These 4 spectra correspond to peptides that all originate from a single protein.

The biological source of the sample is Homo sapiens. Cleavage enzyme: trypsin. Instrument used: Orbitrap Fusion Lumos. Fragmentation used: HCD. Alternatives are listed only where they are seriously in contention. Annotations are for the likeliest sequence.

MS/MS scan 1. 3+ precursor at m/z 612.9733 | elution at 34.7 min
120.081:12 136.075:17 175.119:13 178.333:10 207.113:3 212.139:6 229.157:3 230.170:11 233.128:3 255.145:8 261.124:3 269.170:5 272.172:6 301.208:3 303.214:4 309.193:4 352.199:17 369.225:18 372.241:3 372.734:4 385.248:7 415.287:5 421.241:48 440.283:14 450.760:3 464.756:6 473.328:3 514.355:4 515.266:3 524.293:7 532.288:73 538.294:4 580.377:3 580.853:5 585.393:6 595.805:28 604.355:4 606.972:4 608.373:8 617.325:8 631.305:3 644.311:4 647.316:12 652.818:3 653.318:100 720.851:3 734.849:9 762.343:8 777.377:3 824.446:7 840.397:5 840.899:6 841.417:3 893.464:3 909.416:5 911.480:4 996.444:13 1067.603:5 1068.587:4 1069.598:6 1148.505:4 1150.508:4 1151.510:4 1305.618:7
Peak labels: y1 +R = 175.119, y2 +P = 272.172, y3 +P = 369.225, y4 +Y = 532.288, y5 +D = 647.316, y6 +D = 762.343, y7 +F = 909.416, y8 +S = 996.444, b1 +(+229.16)-A = 301.208, b2++ +R = 229.157, b6++ = 421.241, b7++ +S = 464.756, b8++ +F = 538.294, b9++ +D = 595.805, b10 +D = 1305.618, b10++ = 653.318, b11++ +Y = 734.849, y2-NH3 = 255.145, y3-NH3 = 352.199, y4-NH3 = 515.266, b2-NH3 = 440.283, b3-NH3++ = 269.170, b4-NH3 = 608.373, b6-NH3 = 824.446, b7-NH3 = 911.480, b10-H2O++ = 644.311, p-H2O+++ = 606.972, internal YP-CO = 233.128, internal YP = 261.124, imm(F) = 120.081, imm(Y) = 136.075, intact tag = 230.170
Sequence: (+229.16)-ARPATDSFDDYPPR 99%

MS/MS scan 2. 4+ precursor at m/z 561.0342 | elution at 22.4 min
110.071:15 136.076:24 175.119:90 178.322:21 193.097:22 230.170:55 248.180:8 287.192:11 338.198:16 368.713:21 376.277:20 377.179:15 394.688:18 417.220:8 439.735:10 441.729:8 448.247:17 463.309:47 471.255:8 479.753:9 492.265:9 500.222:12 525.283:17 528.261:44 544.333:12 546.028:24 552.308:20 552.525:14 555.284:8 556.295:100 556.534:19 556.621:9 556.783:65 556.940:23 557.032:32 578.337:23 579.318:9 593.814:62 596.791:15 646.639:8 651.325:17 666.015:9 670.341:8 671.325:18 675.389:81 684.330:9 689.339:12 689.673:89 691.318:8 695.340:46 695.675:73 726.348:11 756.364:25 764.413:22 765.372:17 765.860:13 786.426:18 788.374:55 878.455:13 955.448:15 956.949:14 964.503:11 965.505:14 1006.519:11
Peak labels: y1 +R = 175.119, y3 +SD = 377.179, y6++ +WK(+229.16)E = 525.283, y7++ +H = 593.814, y8++ +D = 651.325, b1 +(+229.16)-G = 287.192, b4 +PGD = 556.295, b6 +GG = 670.341, b9++ +NRD = 528.261, b10++ +H = 596.791, b15+++ = 689.673, p-H2O++++ = 556.534, p-NH3++++ = 556.783, imm(H) = 110.071, intact tag = 230.170, p-NH3++++ isotope = 557.032
Sequence: (+229.16)-GPGDGGNRDHWK(+229.16)ESDR 99%

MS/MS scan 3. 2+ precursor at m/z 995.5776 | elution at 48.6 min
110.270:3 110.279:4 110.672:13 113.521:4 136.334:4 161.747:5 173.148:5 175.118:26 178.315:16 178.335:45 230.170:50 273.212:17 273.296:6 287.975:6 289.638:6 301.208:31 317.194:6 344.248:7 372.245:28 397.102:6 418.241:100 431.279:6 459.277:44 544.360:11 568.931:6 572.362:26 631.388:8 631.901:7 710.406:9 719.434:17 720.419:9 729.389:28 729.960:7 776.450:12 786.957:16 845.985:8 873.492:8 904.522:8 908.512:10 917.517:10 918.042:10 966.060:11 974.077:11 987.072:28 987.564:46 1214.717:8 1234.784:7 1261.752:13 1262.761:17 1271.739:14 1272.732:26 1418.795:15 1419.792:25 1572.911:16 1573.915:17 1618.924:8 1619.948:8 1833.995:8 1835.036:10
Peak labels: y1 +R = 175.118, y3 +AA = 317.194, y4 +T = 418.241, y7 +PVD = 729.389, y10 +GAK(+229.16) = 1214.717, y11 +G = 1271.739, y12 +F = 1418.795, y14 +SI = 1618.924, b1 +(+229.16)-A = 301.208, b2 +A = 372.245, b3 +S = 459.277, b4 +I = 572.362, b5 +F = 719.434, b6 +G = 776.450, b8 +GA = 904.522, b9 +K(+229.16) = 1261.752, b9++ = 631.388, b12 +PVD = 1572.911, b12++ = 786.957, b15++ +TAA = 908.512, a1 = 273.212, a2 = 344.248, a3 = 431.279, p-NH3++ = 987.072, intact tag = 230.170, b9 isotope = 1262.761, y12 isotope = 1419.792, b12 isotope = 1573.915
Sequence: (+229.16)-AASIFGGAK(+229.16)PVDTAAR 99%

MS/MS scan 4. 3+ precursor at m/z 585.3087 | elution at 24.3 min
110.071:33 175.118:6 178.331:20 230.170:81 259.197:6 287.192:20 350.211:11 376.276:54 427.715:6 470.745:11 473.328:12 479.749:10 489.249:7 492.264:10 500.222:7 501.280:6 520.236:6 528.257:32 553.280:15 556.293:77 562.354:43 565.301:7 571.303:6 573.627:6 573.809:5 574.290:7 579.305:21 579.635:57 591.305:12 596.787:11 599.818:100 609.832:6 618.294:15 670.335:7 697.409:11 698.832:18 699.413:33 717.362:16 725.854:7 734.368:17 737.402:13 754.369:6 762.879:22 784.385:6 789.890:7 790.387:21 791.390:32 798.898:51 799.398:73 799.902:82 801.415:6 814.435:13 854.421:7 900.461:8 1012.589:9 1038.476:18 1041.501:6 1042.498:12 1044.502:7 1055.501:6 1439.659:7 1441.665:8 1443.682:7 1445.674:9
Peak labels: y1 +K(+229.16) = 376.276, y2 +W = 562.354, y3 +H = 699.413, y3++ = 350.211, y4 +D = 814.435, y7++ +GNR = 571.303, y8++ +G = 599.818, y11++ +PGD = 734.368, b1 +(+229.16)-G = 287.192, b4 +PGD = 556.293, b6 +GG = 670.335, b7 +N = 784.385, b8++ +R = 470.745, b9 +D = 1055.501, b9++ = 528.257, b10++ +H = 596.787, y8-NH3++ = 591.305, y11-NH3++ = 725.854, b9-NH3 = 1038.476, a1 = 259.197, p-H2O+++ = 579.305, p-NH3+++ = 579.635, imm(H) = 110.071, intact tag = 230.170
Sequence: (+229.16)-GPGDGGNRDHWK(+229.16) 99%

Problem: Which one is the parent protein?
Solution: Eukaryotic translation initiation factor 4B (EIF4B, P23588).

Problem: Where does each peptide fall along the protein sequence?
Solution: ARPATDSFDDYPPR (201-214), AASIFGGAKPVDTAAR (357-372), GPGDGGNRDHWK (546-557), GPGDGGNRDHWKESDR (546-561).

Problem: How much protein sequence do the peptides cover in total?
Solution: 46 of its 611 residues (8%).